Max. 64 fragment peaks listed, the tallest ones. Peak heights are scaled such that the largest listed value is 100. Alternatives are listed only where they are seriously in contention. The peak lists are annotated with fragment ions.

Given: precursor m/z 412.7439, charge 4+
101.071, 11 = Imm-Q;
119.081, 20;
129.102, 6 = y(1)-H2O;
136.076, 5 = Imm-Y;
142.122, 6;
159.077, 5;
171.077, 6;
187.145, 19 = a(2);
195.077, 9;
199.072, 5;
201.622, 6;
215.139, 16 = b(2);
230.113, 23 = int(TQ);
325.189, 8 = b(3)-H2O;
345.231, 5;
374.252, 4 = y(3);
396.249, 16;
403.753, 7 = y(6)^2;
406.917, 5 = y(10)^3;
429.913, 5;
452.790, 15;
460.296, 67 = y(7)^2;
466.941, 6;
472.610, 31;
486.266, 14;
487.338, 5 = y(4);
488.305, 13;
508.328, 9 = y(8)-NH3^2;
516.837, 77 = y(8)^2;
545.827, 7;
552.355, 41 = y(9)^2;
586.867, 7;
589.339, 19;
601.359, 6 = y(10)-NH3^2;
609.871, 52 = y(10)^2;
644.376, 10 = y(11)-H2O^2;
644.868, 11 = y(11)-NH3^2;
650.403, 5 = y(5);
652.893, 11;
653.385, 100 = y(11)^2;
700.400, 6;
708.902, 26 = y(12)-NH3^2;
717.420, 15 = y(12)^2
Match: ITQSN[Deamidated]AILRYIARK
How sure: 99%
Close rivals: none in contention
Modifications: deamidation on N5
Chemical formula: C73H126N22O21
Precursor error: -0.2 ppm
Intensity explained: 72%
Measured neutral mass: 1646.946 Da

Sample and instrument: Organism(s): Homo sapiens. The digest was prepared with trypsin. Fragment ions were generated by HCD.